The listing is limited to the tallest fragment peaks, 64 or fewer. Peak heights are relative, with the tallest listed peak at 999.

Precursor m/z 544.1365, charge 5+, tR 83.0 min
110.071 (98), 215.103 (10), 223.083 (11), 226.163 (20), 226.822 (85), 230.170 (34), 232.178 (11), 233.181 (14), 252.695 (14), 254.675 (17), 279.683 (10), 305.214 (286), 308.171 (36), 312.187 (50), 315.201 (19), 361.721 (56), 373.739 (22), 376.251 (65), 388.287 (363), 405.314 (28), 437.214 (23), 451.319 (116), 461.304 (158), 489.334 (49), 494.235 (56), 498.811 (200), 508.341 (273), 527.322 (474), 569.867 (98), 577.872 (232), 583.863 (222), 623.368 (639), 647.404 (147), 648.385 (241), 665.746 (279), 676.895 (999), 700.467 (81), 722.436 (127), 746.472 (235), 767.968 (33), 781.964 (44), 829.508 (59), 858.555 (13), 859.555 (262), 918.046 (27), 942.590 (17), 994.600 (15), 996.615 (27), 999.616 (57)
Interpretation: [+304.2071]-AISAVIHGLEGPIK[+304.2071]VN[+0.9840]GK[+304.2071]
Confidence in the match: firm, 99%
Modified residues: a TMTpro tag on the N-terminus, a TMTpro tag on K14, deamidation on N16 and a TMTpro tag on K18
Chemical formula: C105[13C]21H213N25[15N]6O33
Explained intensity: 82%
Bond coverage: 15 of 17
Source protein: Copper-containing nitrite reductase (Bd2608, Q6MK08)
Residues: 406-423
Protein's organism: Bdellovibrio bacteriovorus
Peak identities: H immonium (110.071); int(VN[+0.9840]) (215.103); y(1)++ (226.163); y(2)++ (254.675); whole tag (305.214); int(IHG) (308.171); y(3)++ (312.187); y(4)++ (361.721); b(1) (376.251); int(HGLE) (437.214); y(1) (451.319); b(2) (489.334); b(7)++ (498.811); y(2) (508.341); b(8)++ (527.322); y(5)++ (577.872); b(9)++ (583.863); y(3) (623.368); b(4) (647.404); b(10)++ (648.385); b(14)+++ (665.746); b(11)++ (676.895); int(GPIK[+304.2071]) (700.467); y(4) (722.436); b(5) (746.472); b(13)++ (781.964); b(6) (859.555); b(7) (996.615)

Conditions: Enzymatic digestion was performed using trypsin. MS/MS acquired on Orbitrap Fusion Lumos.